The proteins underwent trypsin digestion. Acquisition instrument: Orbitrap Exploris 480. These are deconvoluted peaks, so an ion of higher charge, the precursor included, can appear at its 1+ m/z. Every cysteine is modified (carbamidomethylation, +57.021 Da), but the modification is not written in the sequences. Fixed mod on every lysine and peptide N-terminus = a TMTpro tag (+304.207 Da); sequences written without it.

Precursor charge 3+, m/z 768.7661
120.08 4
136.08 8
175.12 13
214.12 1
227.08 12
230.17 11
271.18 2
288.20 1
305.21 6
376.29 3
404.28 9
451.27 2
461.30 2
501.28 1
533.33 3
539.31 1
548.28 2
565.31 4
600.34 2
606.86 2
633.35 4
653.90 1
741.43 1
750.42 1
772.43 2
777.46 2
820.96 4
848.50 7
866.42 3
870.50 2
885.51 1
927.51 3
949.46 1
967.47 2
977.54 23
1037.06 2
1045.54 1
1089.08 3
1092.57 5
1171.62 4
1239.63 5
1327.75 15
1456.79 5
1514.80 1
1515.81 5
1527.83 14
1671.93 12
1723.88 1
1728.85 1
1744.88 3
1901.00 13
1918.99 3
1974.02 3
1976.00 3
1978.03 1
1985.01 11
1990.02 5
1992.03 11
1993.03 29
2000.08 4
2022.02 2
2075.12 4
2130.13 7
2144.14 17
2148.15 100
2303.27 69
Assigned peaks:
y1	175.12
y2	288.20
y3	451.27
y4	565.31
y6	777.46
y7	848.50
y8	977.54
y9	1092.57
y10	1239.63
y11	1671.93
y14	1901.00
b1	404.28
b2	461.30
b4	633.35
b5 2+	533.33
b6 2+	606.86
b7	1327.75
b8	1456.79
b9	1527.83
b10 2+	820.96
b11 2+	870.50
b12 2+	927.51
y2-NH3	271.18
y4-NH3	548.28
a1	376.29
immonium F	120.08
immonium Y	136.08
tag ion	305.21
Interpretation: VGGDKFDEAIVNYIR
Probability: 99%
PTMs: only the fixed ones | Elemental formula: C92[13C]14H168N22[15N]4O30 | Monoisotopic mass: 2303.2771 Da | Precursor error: -0.3 ppm | Intensity explained: 34% | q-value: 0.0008